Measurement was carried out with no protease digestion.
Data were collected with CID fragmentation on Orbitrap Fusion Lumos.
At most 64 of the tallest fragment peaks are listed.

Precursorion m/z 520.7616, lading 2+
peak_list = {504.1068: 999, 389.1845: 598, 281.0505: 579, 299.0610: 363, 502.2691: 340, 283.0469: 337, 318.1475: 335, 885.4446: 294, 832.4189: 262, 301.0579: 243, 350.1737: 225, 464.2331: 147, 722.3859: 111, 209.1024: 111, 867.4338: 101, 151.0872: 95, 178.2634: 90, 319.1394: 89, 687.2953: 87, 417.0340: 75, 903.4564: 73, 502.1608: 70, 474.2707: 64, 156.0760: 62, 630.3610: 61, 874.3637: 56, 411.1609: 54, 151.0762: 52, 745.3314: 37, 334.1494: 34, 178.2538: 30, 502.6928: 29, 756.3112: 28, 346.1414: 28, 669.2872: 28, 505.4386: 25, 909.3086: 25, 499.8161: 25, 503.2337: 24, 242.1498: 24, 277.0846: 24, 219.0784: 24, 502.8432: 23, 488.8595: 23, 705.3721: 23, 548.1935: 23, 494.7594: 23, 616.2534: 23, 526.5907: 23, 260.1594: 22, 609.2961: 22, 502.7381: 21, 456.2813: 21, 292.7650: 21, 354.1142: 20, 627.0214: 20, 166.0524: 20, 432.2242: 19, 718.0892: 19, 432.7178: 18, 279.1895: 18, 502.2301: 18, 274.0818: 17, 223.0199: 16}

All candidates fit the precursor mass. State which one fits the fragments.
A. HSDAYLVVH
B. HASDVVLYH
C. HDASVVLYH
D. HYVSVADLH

B, HASDVVLYH.

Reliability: confident, 99%
Peak labels:
ion	m/z
y1	156.08
b2	209.10
y2	319.14
b4	411.16
y3	432.22
b6	609.30
y5	630.36
b7	722.39
y7	832.42
b8-H2O	867.43
b8	885.44
y8	903.46